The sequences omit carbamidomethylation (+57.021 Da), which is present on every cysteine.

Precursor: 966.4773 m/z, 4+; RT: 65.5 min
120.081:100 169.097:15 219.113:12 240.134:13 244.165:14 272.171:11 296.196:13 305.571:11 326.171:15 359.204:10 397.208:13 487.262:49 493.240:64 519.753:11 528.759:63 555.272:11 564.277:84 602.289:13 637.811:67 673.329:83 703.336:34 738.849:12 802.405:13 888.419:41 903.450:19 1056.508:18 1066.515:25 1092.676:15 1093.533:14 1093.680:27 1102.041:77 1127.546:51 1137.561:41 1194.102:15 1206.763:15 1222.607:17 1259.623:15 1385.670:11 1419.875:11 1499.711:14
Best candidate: HPPLAAADDPAAFAMLAPLDALGHNYGVYTVTDQSPR, 99%
Mods: none; Elemental formula: C173H260N46O53S; Theoretical neutral mass: 3861.8785 Da; Intensity explained: 91%; Cleavages seen: 20 of 36; From protein: Cartilage intermediate layer protein 2 (Cilp2, D3Z7H8); Residues: 1040-1076; Order taken from the database: H1-D9, P18-H24, G27-V28, P36-R37
Matched peaks: {"immonium F": 120.081, "PA internal": 169.097, "AF internal": 219.113, "PAA internal": 240.134, "y2": 272.171, "PLD internal": 326.171, "y3": 359.204, "APLD internal": 397.208, "y4": 487.262, "b10++": 493.240, "b11-H2O++": 519.753, "b11++": 528.759, "b12-H2O++": 555.272, "b12++": 564.277, "y5": 602.289, "b13++": 637.811, "b14++": 673.329, "y6": 703.336, "b15++": 738.849, "y7": 802.405, "b9": 888.419, "y8": 903.450, "b11": 1056.508, "y9": 1066.515, "y20-NH3++": 1093.533, "y20++": 1102.041, "b12": 1127.546, "y21++": 1137.561, "y22++": 1194.102, "y11": 1222.607, "y23++": 1259.623, "y12": 1385.670, "y13": 1499.711}

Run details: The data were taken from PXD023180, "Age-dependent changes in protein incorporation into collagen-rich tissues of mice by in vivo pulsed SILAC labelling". The sample originates from Mus musculus. Male mice were fed a heavy-lysine SILAC diet for 3-week pulses at different ages (weaning to 7 weeks, with or without a 3-week light chase; 12–15 weeks; 42–45 weeks). The study measured new protein incorporation into cartilage, bone, skin and plasma to follow proteome turnover during skeletal growth and ageing. Sample details: treatment: pulsed SILAC heavy lysine diet. Proteolysis was carried out with trypsin. Peptide fragmentation: HCD.